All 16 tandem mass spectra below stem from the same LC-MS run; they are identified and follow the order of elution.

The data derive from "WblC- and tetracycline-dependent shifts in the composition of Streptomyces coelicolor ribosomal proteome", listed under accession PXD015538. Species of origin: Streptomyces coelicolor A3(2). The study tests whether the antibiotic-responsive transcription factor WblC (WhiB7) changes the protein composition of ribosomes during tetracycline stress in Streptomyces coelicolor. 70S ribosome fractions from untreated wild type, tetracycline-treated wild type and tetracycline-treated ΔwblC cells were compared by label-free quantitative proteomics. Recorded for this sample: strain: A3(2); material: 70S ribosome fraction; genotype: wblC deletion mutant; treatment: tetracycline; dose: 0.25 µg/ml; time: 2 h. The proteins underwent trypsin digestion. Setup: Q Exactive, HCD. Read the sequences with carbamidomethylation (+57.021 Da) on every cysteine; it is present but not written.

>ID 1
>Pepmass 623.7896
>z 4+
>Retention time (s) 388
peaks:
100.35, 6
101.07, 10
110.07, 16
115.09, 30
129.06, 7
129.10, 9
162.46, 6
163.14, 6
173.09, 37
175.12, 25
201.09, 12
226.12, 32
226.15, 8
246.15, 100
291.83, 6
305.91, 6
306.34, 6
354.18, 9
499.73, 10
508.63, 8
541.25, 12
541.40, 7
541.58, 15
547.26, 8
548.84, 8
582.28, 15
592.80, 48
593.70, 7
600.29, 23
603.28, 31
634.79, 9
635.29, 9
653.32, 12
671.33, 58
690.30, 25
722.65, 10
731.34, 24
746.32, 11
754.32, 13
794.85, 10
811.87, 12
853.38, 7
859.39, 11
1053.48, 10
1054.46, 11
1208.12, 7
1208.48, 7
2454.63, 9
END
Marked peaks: {"175.12": "y1+ +R", "246.15": "y2+ +A", "603.28": "y6+", "731.34": "y7+ +Q", "859.39": "y8+ +Q", "1053.48": "y10+ +GH", "634.79": "y12++ +SQ", "541.25": "y15+++ +PQQ", "201.09": "b2+ +AE", "690.30": "y13-NH3++", "754.32": "y14-NH3++", "853.38": "b9-H2O+", "173.09": "a2+", "226.12": "internal PQ", "226.15": "internal PK", "354.18": "internal PQQ", "600.29": "internal PKADTS", "101.07": "imm. Q", "110.07": "imm. H", "541.58": "y15+++ isotope", "635.29": "y12++ isotope"}
Putative peptide: AEPKADTSAPQQSQGHQQGQGDAR, very likely, 90%
Modifications: none
Formula: C99H158N36O40
Calculated mass: 2491.1436 Da
Cleavages seen: 9 of 23
Protein: Transcription termination factor Rho (rho, Q8CJR6)
Organism: Streptomyces coelicolor

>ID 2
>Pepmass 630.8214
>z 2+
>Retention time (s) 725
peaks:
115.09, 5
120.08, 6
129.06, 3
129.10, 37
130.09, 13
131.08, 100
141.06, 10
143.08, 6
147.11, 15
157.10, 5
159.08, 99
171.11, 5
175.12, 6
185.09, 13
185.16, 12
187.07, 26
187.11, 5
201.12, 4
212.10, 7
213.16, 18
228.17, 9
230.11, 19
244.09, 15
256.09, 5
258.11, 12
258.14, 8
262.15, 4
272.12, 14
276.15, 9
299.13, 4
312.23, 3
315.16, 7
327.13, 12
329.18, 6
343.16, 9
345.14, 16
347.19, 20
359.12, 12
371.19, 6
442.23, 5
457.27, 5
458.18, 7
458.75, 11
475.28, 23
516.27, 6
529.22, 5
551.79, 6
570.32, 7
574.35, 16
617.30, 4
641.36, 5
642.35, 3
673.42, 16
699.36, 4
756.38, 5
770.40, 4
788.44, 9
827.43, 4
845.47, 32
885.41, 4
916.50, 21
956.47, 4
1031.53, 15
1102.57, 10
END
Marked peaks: {"147.11": "y1+ +K", "276.15": "y2+ +E", "347.19": "y3+ +A", "475.28": "y4+ +K", "574.35": "y5+ +V", "673.42": "y6+ +V", "788.44": "y7+ +D", "845.47": "y8+ +G", "916.50": "y9+ +A", "458.75": "y9++", "1031.53": "y10+ +D", "516.27": "y10++", "1102.57": "y11+ +A", "551.79": "y11++", "159.08": "b2+ +SA", "230.11": "b3+ +A", "345.14": "b4+ +D", "129.10": "y1-H2O+", "130.09": "y1-NH3+", "258.14": "y2-H2O+", "329.18": "y3-H2O+", "457.27": "y4-H2O+", "141.06": "b2-H2O+", "212.10": "b3-H2O+", "327.13": "b4-H2O+", "131.08": "a2+", "115.09": "internal AA-CO", "129.06": "internal AG", "143.08": "internal AA", "187.07": "internal AD", "228.17": "internal VK", "244.09": "internal DAG", "258.11": "internal AAD", "272.12": "internal GDV", "343.16": "internal AGDV", "359.12": "internal DAGD"}
Putative peptide: SAADAGDVVKAEK, near certain, 99%
Modifications: none
Formula: C52H89N15O21
Calculated mass: 1259.6357 Da
Cleavages seen: 11 of 12
Protein: DNA-directed RNA polymerase subunit beta (rpoB, Q9L0L0)
Organism: Streptomyces coelicolor

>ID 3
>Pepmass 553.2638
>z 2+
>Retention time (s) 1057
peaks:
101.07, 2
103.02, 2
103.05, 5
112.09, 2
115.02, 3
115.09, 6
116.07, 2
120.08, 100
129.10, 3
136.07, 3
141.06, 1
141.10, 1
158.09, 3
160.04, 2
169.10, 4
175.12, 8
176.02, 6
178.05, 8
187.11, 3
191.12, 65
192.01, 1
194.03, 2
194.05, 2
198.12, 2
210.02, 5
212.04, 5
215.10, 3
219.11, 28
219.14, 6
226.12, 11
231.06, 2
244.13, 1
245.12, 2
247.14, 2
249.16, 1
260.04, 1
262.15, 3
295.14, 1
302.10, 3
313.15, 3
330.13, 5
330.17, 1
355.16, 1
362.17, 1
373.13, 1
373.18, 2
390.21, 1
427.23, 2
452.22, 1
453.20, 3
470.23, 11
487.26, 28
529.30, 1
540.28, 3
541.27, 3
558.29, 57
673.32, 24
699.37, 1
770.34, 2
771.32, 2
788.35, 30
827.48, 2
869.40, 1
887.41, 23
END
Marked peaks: {"175.12": "y1+ +R", "262.15": "y2+ +S", "390.21": "y3+ +Q", "487.26": "y4+ +P", "558.29": "y5+ +A", "673.32": "y6+ +D", "788.35": "y7+ +D", "887.41": "y8+ +V", "219.11": "b2+ +AF", "158.09": "y1-NH3+", "245.12": "y2-NH3+", "373.18": "y3-NH3+", "470.23": "y4-NH3+", "540.28": "y5-H2O+", "541.27": "y5-NH3+", "770.34": "y7-H2O+", "771.32": "y7-NH3+", "869.40": "y8-H2O+", "191.12": "a2+", "141.10": "internal AP-CO", "169.10": "internal AP", "187.11": "internal VD-CO", "198.12": "internal PQ-CO", "215.10": "internal VD", "226.12": "internal PQ", "231.06": "internal DD", "247.14": "internal FV", "295.14": "internal PQS-H2O", "302.10": "internal DDA", "313.15": "internal PQS", "330.13": "internal VDD", "362.17": "internal FVD", "101.07": "imm. Q", "112.09": "imm. R-NH3", "120.08": "imm. F"}
Putative peptide: AFVDDAPQSR, near certain, 99%
Modifications: none
Formula: C47H72N14O17
Calculated mass: 1104.5200 Da
Cleavages seen: 8 of 9
Protein: Membrane protein (SCO4033, Q9ADM5)
Organism: Streptomyces coelicolor

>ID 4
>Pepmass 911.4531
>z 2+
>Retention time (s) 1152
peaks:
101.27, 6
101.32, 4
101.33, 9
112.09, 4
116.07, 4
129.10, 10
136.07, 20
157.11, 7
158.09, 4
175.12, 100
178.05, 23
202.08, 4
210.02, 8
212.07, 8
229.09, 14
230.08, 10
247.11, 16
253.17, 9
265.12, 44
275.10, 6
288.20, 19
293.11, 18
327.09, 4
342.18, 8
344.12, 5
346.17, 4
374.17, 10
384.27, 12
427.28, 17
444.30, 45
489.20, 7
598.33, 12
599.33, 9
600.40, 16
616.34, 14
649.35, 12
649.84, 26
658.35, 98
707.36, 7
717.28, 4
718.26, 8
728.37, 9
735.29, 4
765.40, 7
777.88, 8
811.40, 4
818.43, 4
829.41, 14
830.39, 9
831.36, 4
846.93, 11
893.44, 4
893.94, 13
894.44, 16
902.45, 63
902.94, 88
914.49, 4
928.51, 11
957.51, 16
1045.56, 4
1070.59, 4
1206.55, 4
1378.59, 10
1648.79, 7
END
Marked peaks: {"175.12": "y1+ +R", "444.30": "y3+ +LR", "616.34": "y5+ +GD", "658.35": "y11++", "765.40": "y13++ +VD", "846.93": "y14++ +Y", "293.11": "b2+ +EY", "735.29": "b6+", "1206.55": "b10+", "1378.59": "b12+ +GD", "157.11": "y1-H2O+", "158.09": "y1-NH3+", "427.28": "y3-NH3+", "598.33": "y5-H2O+", "728.37": "y6-NH3+", "829.41": "y7-NH3+", "957.51": "y8-NH3+", "1070.59": "y9-NH3+", "649.35": "y11-H2O++", "649.84": "y11-NH3++", "707.36": "y12-NH3++", "275.10": "b2-H2O+", "374.17": "b3-H2O+", "489.20": "b4-H2O+", "717.28": "b6-H2O+", "718.26": "b6-NH3+", "265.12": "a2+", "902.45": "precursor-H2O++", "902.94": "precursor-NH3++", "229.09": "internal NN", "230.08": "internal DN", "342.18": "internal NNI", "344.12": "internal DNN", "112.09": "imm. R-NH3", "136.07": "imm. Y"}
Putative peptide: EYVDNNIKTEGDLRR, near certain, 99%
Modifications: none
Formula: C76H124N24O28
Calculated mass: 1820.9017 Da
Cleavages seen: 7 of 14
Protein: Small ribosomal subunit protein uS13 (rpsM, O86773)
Organism: Streptomyces coelicolor

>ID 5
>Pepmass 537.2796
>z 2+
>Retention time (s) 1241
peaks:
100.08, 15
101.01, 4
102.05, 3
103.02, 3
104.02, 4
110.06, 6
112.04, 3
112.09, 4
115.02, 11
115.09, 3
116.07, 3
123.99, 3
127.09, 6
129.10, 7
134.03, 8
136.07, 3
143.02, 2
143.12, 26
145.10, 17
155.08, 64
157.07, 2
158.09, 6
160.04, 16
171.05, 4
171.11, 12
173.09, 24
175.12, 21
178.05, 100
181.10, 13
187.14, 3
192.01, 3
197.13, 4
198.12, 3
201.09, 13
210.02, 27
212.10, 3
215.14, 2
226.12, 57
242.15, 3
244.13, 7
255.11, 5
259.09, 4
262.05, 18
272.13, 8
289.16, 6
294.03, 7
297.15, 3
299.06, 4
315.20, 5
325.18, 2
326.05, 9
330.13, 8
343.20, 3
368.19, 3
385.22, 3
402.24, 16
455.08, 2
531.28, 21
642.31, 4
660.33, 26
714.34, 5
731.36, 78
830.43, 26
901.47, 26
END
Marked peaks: {"175.12": "y1+ +R", "289.16": "y2+ +N", "402.24": "y3+ +L", "531.28": "y4+ +E", "660.33": "y5+ +E", "731.36": "y6+ +A", "830.43": "y7+ +V", "901.47": "y8+ +A", "173.09": "b2+ +AT", "244.13": "b3+ +A", "343.20": "b4+ +V", "158.09": "y1-NH3+", "272.13": "y2-NH3+", "385.22": "y3-NH3+", "642.31": "y5-H2O+", "714.34": "y6-NH3+", "155.08": "b2-H2O+", "226.12": "b3-H2O+", "325.18": "b4-H2O+", "145.10": "a2+", "315.20": "a4+", "143.12": "internal AV-CO", "171.11": "internal AV", "201.09": "internal AE", "242.15": "internal AVA", "259.09": "internal EE", "330.13": "internal AEE", "102.05": "imm. E", "112.09": "imm. R-NH3"}
Putative peptide: ATAVAEELNR, near certain, 99%
Modifications: none
Formula: C44H76N14O17
Calculated mass: 1072.5513 Da
Cleavages seen: 8 of 9
Protein: Probable cytosol aminopeptidase (pepA, Q9S2Q7)
Organism: Streptomyces coelicolor

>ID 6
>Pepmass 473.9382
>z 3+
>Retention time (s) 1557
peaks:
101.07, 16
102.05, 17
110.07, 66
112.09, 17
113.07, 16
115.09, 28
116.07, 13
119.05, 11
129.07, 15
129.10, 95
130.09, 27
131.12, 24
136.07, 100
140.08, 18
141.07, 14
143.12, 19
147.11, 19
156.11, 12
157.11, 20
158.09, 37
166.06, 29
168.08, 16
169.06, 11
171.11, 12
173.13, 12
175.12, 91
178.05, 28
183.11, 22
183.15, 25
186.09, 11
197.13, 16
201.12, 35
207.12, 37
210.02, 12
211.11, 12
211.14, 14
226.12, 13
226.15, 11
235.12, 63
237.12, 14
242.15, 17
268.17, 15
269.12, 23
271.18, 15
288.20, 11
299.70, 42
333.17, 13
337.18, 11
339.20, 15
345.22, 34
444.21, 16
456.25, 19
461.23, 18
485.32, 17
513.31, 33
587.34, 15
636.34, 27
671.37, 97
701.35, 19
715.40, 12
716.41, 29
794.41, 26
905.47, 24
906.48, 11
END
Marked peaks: {"175.12": "y1+ +R", "288.20": "y2+ +L", "345.22": "y3+ +G", "636.34": "y5+ +YQ", "794.41": "y7+ +GT", "513.31": "b4+", "157.11": "y1-H2O+", "158.09": "y1-NH3+", "271.18": "y2-NH3+", "456.25": "y4-NH3+", "268.17": "b2-NH3+", "485.32": "a4+", "101.07": "imm. Q", "102.05": "imm. E", "112.09": "imm. R-NH3", "136.07": "imm. Y"}
Putative peptide: RKVEIGTYQGLR, near certain, 99%
Modifications: none
Formula: C62H106N20O18
Calculated mass: 1418.7994 Da
Cleavages seen: 6 of 11
Protein: Small ribosomal subunit protein uS13 (rpsM, O86773)
Organism: Streptomyces coelicolor

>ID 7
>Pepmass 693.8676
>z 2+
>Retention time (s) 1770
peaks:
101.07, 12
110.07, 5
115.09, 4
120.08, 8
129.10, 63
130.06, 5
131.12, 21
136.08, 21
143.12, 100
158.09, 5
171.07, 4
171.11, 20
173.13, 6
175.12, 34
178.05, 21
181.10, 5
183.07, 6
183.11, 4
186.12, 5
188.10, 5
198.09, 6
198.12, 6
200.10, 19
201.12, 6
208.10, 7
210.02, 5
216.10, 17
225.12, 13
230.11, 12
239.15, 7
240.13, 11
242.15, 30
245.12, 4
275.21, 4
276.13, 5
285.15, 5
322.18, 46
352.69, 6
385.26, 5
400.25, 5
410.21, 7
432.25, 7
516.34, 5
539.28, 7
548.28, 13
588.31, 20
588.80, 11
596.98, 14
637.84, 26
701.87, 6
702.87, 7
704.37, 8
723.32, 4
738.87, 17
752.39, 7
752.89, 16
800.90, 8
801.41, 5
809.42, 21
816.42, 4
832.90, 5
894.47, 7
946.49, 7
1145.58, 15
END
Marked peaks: {"275.21": "y2+ +KK", "516.34": "y4+ +IQ", "946.49": "y7+ +WED", "1145.58": "y9+ +AQ", "242.15": "b2+ +LQ", "129.10": "y1-H2O+", "225.12": "b2-NH3+", "101.07": "imm. Q"}
Putative peptide: LQAQWEDIQKK, very likely, 90%
Modifications: none
Formula: C62H99N17O19
Calculated mass: 1385.7303 Da
Cleavages seen: 4 of 10
Protein: Ribonuclease E (SCO2599, Q9L1H8)
Organism: Streptomyces coelicolor

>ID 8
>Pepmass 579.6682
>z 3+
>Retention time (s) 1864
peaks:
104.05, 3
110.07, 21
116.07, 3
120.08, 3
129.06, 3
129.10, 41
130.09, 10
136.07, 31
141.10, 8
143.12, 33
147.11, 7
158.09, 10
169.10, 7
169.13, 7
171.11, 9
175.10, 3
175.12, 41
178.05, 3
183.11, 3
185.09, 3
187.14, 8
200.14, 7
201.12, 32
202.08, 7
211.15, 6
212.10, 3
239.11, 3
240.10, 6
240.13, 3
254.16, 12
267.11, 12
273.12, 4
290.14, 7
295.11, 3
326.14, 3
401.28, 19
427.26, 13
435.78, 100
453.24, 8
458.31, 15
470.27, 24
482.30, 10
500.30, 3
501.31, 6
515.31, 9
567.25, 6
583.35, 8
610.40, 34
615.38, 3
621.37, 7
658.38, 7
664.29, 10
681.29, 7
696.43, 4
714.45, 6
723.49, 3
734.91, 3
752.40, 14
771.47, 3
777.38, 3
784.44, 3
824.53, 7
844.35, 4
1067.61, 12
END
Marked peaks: {"147.11": "y1+ +K", "610.40": "y5+", "723.49": "y6+ +I", "824.53": "y7+ +T", "1067.61": "y9+ +NE", "171.11": "b2+ +GL", "129.10": "y1-H2O+", "130.09": "y1-NH3+", "453.24": "b5-H2O+", "143.12": "a2+"}
Putative peptide: GLVSNAKNETIPRPIK, very likely, 90%
Modifications: none
Formula: C76H133N23O23
Calculated mass: 1735.9945 Da
Cleavages seen: 6 of 15
Protein: DNA-directed RNA polymerase subunit beta' (rpoC, Q8CJT1)
Organism: Streptomyces coelicolor

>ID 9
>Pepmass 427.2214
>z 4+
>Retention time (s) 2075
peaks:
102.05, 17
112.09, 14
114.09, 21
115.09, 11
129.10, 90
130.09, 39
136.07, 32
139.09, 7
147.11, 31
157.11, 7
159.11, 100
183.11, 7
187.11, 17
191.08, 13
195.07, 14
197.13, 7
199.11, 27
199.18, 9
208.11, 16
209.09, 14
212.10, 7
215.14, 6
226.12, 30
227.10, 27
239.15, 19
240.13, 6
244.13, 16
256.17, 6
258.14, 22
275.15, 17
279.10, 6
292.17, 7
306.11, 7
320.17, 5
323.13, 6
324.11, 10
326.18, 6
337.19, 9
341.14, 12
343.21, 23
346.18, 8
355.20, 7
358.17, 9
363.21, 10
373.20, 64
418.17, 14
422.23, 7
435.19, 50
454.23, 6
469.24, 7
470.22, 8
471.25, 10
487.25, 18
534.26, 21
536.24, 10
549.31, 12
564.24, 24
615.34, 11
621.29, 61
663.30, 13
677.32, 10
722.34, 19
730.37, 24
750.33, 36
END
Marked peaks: {"147.11": "y1+ +K", "373.20": "y3+ +PE", "487.25": "y4+ +N", "244.13": "y4++", "615.34": "y5+ +K", "730.37": "y6+ +D", "422.23": "y7++ +L", "187.11": "b2+ +SV", "343.21": "b3+ +R", "621.29": "b5+ +YD", "750.33": "b6+ +E", "129.10": "y1-H2O+", "130.09": "y1-NH3+", "258.14": "y2-H2O+", "355.20": "y3-H2O+", "469.24": "y4-H2O+", "470.22": "y4-NH3+", "326.18": "b3-NH3+", "159.11": "a2+", "722.34": "a6+", "199.11": "internal PE-CO", "209.09": "internal PE-H2O", "212.10": "internal NP", "227.10": "internal PE", "256.17": "internal VR", "279.10": "internal YD", "292.17": "internal RY-CO", "320.17": "internal RY", "323.13": "internal NPE-H2O", "341.14": "internal NPE", "358.17": "internal DKN", "435.19": "internal RYD", "471.25": "internal LDKN", "534.26": "internal VRYD", "564.24": "internal RYDE", "102.05": "imm. E", "112.09": "imm. R-NH3", "136.07": "imm. Y"}
Putative peptide: SVRYDELLDKNPEK, near certain, 99%
Modifications: none
Formula: C74H120N20O26
Calculated mass: 1704.8683 Da
Cleavages seen: 10 of 13
Protein: Large ribosomal subunit protein uL13 (rplM, Q53874)
Organism: Streptomyces coelicolor

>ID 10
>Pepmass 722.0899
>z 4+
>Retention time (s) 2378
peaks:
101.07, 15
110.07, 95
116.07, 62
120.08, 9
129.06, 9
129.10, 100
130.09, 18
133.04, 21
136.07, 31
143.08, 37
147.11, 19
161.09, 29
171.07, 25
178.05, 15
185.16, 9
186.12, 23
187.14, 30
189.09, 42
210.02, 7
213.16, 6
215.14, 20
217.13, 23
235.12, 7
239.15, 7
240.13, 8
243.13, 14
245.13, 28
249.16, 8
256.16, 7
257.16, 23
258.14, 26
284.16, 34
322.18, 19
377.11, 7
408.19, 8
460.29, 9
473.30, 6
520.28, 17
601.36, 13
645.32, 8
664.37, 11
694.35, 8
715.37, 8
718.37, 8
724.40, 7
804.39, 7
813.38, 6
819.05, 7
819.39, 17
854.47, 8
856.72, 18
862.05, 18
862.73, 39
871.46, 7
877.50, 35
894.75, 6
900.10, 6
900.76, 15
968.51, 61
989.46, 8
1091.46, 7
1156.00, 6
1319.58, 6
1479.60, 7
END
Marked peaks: {"147.11": "y1+ +K", "460.29": "y4+ +GKQ", "724.40": "y6+ +YT", "871.46": "y7+ +F", "968.51": "y8+ +P", "819.05": "y21+++", "862.05": "y22+++ +E", "189.09": "b2+ +ST", "129.10": "y1-H2O+", "130.09": "y1-NH3+", "257.16": "y2-H2O+", "258.14": "y2-NH3+", "171.07": "b2-H2O+", "284.16": "b3-H2O+", "161.09": "a2+", "377.11": "internal CSE", "694.35": "internal PFYTGK", "101.07": "imm. Q", "110.07": "imm. H", "120.08": "imm. F", "133.04": "imm. C(cam)", "136.07": "imm. Y", "819.39": "y21+++ isotope"}
Putative peptide: STIESGTIRAEVCSECHPFYTGKQK, very likely, 90%
Modifications: only the fixed ones
Formula: C122H193N35O42S2
Calculated mass: 2884.3484 Da
Cleavages seen: 8 of 24
Protein: Large ribosomal subunit protein bL31 (rpmE, Q9K4E5)
Organism: Streptomyces coelicolor

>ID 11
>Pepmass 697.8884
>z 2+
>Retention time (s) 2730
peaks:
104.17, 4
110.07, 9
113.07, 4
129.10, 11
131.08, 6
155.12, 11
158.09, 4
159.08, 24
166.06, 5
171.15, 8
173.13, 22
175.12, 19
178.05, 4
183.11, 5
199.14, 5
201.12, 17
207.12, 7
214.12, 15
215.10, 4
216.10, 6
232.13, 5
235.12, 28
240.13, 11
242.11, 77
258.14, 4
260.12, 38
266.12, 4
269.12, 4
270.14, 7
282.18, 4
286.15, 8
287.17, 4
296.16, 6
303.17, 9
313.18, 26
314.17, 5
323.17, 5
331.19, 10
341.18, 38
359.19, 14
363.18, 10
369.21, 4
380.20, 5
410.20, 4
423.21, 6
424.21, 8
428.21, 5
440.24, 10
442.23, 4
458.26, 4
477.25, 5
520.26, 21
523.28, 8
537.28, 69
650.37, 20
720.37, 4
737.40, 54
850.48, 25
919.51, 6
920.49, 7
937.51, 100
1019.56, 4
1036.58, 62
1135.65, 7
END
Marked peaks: {"175.12": "y1+ +R", "303.17": "y2+ +Q", "537.28": "y4+ +PH", "650.37": "y5+ +L", "737.40": "y6+ +S", "850.48": "y7+ +L", "937.51": "y8+ +S", "1036.58": "y9+ +V", "1135.65": "y10+ +V", "159.08": "b2+ +TG", "260.12": "b3+ +T", "359.19": "b4+ +V", "458.26": "b5+ +V", "158.09": "y1-NH3+", "286.15": "y2-NH3+", "423.21": "y3-NH3+", "520.26": "y4-NH3+", "720.37": "y6-NH3+", "920.49": "y8-NH3+", "1019.56": "y9-NH3+", "242.11": "b3-H2O+", "341.18": "b4-H2O+", "440.24": "b5-H2O+", "131.08": "a2+", "232.13": "a3+", "331.19": "a4+", "171.15": "internal VV-CO", "173.13": "internal TV-CO", "183.11": "internal TV-H2O", "199.14": "internal VV", "201.12": "internal TV", "207.12": "internal PH-CO", "235.12": "internal PH", "240.13": "internal GTV-H2O", "258.14": "internal GTV", "266.12": "internal HQ", "363.18": "internal PHQ", "110.07": "imm. H"}
Putative peptide: TGTVVSLSLPHQR, near certain, 99%
Modifications: none
Formula: C60H103N19O19
Calculated mass: 1393.7678 Da
Cleavages seen: 10 of 12
Protein: ATP-dependent RNA helicase (SCO4096, Q9RKJ0)
Organism: Streptomyces coelicolor

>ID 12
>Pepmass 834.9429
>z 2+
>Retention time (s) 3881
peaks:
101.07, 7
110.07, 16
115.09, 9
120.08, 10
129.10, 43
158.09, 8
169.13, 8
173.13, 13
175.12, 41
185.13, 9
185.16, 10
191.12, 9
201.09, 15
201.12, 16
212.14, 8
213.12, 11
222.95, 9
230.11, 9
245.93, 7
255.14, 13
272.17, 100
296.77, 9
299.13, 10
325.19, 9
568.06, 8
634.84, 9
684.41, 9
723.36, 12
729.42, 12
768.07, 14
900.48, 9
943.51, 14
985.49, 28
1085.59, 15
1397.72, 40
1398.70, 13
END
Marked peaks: {"175.12": "y1+ +R", "272.17": "y2+ +P", "684.41": "y6+", "201.12": "b2+ +SL", "985.49": "b9+", "634.84": "b12++ +GLL", "1397.72": "b13+ +E", "158.09": "y1-NH3+", "255.14": "y2-NH3+", "173.13": "a2+", "185.13": "internal LA", "201.09": "internal AE"}
Putative peptide: SLAEAIREDGLLEPR, very likely, 90%
Modifications: none
Formula: C71H121N21O25
Calculated mass: 1667.8842 Da
Cleavages seen: 5 of 14
Protein: non-specific serine/threonine protein kinase (pkaH, Q9L0I2)
Organism: Streptomyces coelicolor

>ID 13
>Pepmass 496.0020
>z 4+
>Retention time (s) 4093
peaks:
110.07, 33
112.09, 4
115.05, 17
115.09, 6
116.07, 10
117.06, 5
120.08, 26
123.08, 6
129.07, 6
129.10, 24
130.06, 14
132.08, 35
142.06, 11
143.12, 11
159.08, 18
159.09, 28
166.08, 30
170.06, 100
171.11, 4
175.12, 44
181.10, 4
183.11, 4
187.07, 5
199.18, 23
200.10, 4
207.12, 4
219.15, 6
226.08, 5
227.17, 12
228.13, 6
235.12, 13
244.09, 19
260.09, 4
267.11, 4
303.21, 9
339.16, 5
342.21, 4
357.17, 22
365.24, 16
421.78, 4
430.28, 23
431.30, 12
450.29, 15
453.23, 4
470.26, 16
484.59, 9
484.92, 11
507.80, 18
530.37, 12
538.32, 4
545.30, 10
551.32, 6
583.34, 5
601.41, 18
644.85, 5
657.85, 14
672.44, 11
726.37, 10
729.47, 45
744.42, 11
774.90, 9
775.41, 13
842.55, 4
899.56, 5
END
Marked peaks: {"175.12": "y1+ +R", "430.28": "y4+ +ALA", "545.30": "y5+ +D", "657.85": "y11++", "726.37": "y12++ +H", "484.59": "y12+++", "774.90": "y13++ +P", "110.07": "imm. H", "112.09": "imm. R-NH3", "159.09": "imm. W", "484.92": "y12+++ isotope", "775.41": "y13++ isotope"}
Putative peptide: WVM[Oxidation]PHEEERLLDALAR, very likely, 90%
Modifications: oxidation on M3
Formula: C87H137N25O26S
Calculated mass: 1979.9887 Da
Cleavages seen: 6 of 15
Protein: DUF5926 domain-containing protein (SCO3974, Q93J33)
Organism: Streptomyces coelicolor

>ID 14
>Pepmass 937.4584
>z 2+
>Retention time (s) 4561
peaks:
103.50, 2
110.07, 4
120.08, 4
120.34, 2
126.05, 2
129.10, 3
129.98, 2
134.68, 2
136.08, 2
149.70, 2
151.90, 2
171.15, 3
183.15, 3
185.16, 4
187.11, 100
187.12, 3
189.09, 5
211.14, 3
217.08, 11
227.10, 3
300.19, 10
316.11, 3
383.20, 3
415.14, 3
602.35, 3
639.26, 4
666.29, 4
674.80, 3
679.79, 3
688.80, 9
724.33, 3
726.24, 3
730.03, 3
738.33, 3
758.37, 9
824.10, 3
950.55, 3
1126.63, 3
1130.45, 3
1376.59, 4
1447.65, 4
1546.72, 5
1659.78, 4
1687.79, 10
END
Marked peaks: {"187.11": "y2+ +PA", "300.19": "y3+ +L", "1126.63": "y10+", "217.08": "b2+ +SE", "1130.45": "b10+", "639.26": "b11++ +F", "1376.59": "b12+ +V", "688.80": "b12++", "738.33": "b13++ +V", "1687.79": "b15+ +VL", "415.14": "b4-H2O+", "679.79": "b12-H2O++", "189.09": "a2+", "183.15": "internal LP-CO", "211.14": "internal LP", "227.10": "internal EP", "316.11": "internal EGE", "383.20": "internal PER", "120.08": "imm. F"}
Putative peptide: SESEGEEPERFVVVLPA, very likely, 90%
Modifications: none
Formula: C82H128N20O30
Calculated mass: 1872.9105 Da
Cleavages seen: 8 of 16
Protein: Jag (jag, Q7BUY9)
Organism: Streptomyces coelicolor

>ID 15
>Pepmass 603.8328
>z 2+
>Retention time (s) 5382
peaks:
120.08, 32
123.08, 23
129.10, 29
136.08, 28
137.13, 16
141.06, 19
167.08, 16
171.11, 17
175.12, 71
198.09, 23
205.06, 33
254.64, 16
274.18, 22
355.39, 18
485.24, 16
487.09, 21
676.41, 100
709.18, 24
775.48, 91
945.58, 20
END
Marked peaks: {"175.12": "y1+ +R", "676.41": "y6+", "775.48": "y7+ +V", "945.58": "y9+ +GL", "205.06": "b2+ +M[Oxidation]G", "141.06": "b2-CH4SO+", "198.09": "b3-CH4SO+", "171.11": "internal GL", "120.08": "imm. F"}
Putative peptide: M[Oxidation]GGGLVAGLFLR, very likely, 90%
Modifications: oxidation on M1
Formula: C54H91N15O14S
Calculated mass: 1205.6591 Da
Cleavages seen: 5 of 11
Protein: Probable cytosol aminopeptidase (pepA, Q9S2Q7)
Organism: Streptomyces coelicolor

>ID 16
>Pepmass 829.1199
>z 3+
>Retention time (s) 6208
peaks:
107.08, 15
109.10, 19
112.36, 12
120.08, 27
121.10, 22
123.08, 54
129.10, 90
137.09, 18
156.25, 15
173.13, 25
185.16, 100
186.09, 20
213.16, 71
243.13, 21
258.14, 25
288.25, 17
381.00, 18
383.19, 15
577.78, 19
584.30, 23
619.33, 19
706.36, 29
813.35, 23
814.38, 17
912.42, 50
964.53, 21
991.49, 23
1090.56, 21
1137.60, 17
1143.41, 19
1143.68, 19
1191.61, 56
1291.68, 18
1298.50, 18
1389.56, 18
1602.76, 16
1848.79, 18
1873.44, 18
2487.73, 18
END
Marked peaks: {"619.33": "y6+", "706.36": "y7+ +S", "991.49": "y10+ +DAV", "1090.56": "y11+ +V", "1191.61": "y12+ +T", "213.16": "b2+ +VL", "584.30": "b6+", "129.10": "y1-H2O+", "258.14": "y2-H2O+", "185.16": "a2+"}
Putative peptide: VLGQGEISVALQVTVDAVSGSAKEK, very likely, 90%
Modifications: none
Formula: C107H185N29O38
Calculated mass: 2484.3435 Da
Cleavages seen: 7 of 24
Protein: Large ribosomal subunit protein uL15 (rplO, P46787)
Organism: Streptomyces coelicolor